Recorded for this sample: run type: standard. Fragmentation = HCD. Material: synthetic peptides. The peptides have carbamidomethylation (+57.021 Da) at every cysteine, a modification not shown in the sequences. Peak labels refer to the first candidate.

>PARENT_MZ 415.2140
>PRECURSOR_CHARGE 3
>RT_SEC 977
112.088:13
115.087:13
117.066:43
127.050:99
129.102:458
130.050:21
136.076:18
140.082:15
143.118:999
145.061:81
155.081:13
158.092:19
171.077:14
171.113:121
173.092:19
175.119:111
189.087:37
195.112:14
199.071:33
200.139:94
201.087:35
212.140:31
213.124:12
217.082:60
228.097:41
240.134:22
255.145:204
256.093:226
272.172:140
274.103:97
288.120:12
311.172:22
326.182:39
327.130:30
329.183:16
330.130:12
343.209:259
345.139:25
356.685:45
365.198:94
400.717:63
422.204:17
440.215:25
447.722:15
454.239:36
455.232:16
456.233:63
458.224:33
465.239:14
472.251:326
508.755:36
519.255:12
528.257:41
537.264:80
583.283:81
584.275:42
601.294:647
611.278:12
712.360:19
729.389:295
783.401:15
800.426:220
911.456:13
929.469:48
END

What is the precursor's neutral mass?
1242.620 Da, i.e. (m/z − 1.00728) × 3.

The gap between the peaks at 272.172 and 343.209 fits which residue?
Subtraction gives 71.037, which matches the residue mass of alanine (A) (71.037).

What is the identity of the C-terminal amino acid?
It is arginine (R).

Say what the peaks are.
112.088 imm(R-17); 117.066 int. GS-28; 127.050 int. GS-18; 143.118 a2; 145.061 int. GS; 158.092 y1-17; 171.113 b2; 173.092 int. EA-28; 175.119 y1; 189.087 int. SE-28; 199.071 int. SE-18; 200.139 a3; 201.087 int. EA; 217.082 int. SE; 255.145 y2-17; 256.093 int. GSE-18; 272.172 y2; 274.103 int. GSE; 288.120 int. SEA; 311.172 int. EAK-18; 326.182 y3-17; 329.183 int. EAK; 330.130 int. EEA; 343.209 y3; 345.139 int. GSEA; 356.685 y6-17^2+; 365.198 y6^2+; 400.717 y7^2+; 454.239 y4-18; 456.233 y8-18^2+; 458.224 int. EAKE; 465.239 y8^2+; 472.251 y4; 508.755 y9^2+; 528.257 y10-18^2+; 537.264 y10^2+; 583.283 y5-18; 601.294 y5; 712.360 y6-17; 729.389 y6; 783.401 y7-17; 800.426 y7; 911.456 y8-18; 929.469 y8

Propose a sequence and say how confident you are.
GLGSEAKEEAPR, probability 99%

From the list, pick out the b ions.
b2.

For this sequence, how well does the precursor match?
-0.2 ppm, based on a calculated m/z of 415.2141.

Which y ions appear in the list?
y1, y2, y3, y4, y5, y6, y7, y8, y9 and y10.